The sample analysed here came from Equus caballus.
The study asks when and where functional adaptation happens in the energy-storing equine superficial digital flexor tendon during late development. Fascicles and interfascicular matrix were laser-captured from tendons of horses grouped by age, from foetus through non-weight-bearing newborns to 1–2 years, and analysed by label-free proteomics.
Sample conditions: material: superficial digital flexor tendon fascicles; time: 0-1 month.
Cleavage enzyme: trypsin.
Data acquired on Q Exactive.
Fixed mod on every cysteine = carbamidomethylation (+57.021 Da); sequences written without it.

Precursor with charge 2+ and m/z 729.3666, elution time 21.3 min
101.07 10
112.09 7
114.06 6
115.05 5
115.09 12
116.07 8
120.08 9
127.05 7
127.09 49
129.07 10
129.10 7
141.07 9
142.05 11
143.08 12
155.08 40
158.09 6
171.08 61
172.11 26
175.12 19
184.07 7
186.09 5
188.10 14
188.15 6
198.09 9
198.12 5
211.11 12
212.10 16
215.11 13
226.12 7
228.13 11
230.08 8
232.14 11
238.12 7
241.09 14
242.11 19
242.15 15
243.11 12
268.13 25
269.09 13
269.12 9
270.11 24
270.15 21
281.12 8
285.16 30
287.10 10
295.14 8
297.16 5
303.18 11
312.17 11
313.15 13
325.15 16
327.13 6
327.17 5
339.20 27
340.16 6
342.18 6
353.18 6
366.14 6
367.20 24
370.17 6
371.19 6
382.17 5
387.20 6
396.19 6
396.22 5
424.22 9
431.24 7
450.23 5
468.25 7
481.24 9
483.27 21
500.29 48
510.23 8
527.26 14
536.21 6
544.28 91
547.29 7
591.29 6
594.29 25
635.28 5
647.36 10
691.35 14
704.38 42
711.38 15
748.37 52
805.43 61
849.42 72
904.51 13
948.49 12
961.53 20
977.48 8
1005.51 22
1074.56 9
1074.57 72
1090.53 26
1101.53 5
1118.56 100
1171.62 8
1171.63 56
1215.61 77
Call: TQGPPGATGFPGSAGR
Conf.: 90%
Could also be: none in contention
Modified residues: none
Elemental formula: C62H96N20O21
Mass error: +8.7 ppm
Cleavages seen: 8 of 15
Protein: Collagen type V alpha 2 chain (COL5A2, A0A9L0RVK7)
Residues: 896-911
Organism: Equus caballus
Termini: one end was not made by the enzyme
Residues the ladder does not order: T1-P5, G6-A7, P11-S13
Peak identities: imm. Q = 101.07, imm. R-NH3 = 112.09, imm. F = 120.08, y1-NH3 = 158.09, y1 = 175.12, b2-H2O = 212.10, y2-NH3 = 215.11, int. PGA = 226.12, y2 = 232.14, int. PGS = 242.11, b3-H2O = 269.12, b3-NH3 = 270.11, y3 = 303.18, int. PGSA = 313.15, int. PGAT = 327.17, int. PGSAG = 370.17, int. PPGAT = 424.22, b5 = 481.24, y6-NH3 = 527.26, y6 = 544.28, b7-H2O = 591.29, y7 = 691.35, y8 = 748.37, y9 = 849.42, y11 = 977.48